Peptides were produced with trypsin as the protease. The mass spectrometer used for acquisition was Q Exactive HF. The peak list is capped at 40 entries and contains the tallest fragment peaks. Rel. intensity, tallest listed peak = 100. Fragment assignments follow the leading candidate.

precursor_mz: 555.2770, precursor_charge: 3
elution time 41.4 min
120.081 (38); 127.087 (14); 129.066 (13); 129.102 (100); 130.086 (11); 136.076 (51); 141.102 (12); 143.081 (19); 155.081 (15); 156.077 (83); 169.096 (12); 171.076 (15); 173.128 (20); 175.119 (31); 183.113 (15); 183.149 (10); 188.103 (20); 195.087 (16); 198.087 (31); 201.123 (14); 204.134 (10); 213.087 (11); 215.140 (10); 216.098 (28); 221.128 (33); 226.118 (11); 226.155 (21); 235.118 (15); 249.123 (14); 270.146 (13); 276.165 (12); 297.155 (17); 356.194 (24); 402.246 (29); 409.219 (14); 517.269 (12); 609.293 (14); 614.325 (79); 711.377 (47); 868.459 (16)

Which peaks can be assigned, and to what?
175.119: y1
402.246: y3
517.269: y4
614.325: y5
711.377: y6
356.194: y6^2+
249.123: b2
221.128: a2
120.081: imm(F)

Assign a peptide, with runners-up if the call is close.
TFEKSSMAAPPDNLR 99%

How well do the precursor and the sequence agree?
That is an error of +3.4 ppm, since the calculated m/z is 555.2751.

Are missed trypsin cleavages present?
Yes: after K4 (1 in all).